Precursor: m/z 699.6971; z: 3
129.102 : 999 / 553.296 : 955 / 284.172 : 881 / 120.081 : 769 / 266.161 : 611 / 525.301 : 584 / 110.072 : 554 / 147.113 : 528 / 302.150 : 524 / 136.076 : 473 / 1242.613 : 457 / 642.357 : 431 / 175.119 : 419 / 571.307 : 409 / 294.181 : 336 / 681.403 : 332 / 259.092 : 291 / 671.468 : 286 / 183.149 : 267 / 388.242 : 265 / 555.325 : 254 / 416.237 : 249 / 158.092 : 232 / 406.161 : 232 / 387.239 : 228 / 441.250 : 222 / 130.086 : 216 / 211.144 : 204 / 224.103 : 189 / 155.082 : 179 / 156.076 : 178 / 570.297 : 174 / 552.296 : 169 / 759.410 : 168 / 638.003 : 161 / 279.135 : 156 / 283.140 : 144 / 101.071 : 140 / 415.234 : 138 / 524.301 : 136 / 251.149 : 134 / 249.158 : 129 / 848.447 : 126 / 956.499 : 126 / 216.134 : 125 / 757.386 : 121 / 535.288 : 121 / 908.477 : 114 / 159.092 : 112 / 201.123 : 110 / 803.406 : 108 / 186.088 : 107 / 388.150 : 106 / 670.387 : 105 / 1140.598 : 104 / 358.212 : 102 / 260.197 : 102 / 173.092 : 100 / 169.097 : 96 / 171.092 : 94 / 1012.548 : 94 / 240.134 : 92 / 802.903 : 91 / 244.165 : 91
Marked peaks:
175.12 → y1
555.33 → y5
642.36 → y6
757.39 → y7
1242.61 → y12
802.90 → y15(2+)
956.50 → y18(2+)
638.00 → y18(3+)
186.09 → b2
283.14 → b3
441.25 → y4-NH3
158.09 → a2
302.15 → internal GPF
358.21 → internal PLF
120.08 → imm(F)
803.41 → y15(2+) 13C
What it could be: {"NAPPLFSKPSGPFDSPSPVR": "90%"}
Chemical formula: C96H145N25O28
Intensity explained: 25%
Cleavages seen: 8 of 19
Taxon: Neurospora crassa

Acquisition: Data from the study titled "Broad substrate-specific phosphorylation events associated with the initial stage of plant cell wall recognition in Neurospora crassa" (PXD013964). Sample from Neurospora crassa. Sample conditions: strain: FGSC 2489; genotype: wild type; medium: Vogel's salts, pre-grown on 2% sucrose; treatment: glucomannodextrins; dose: 2 mM; time: 2 minute. The peptides result from digestion with trypsin. Measured on Q Exactive.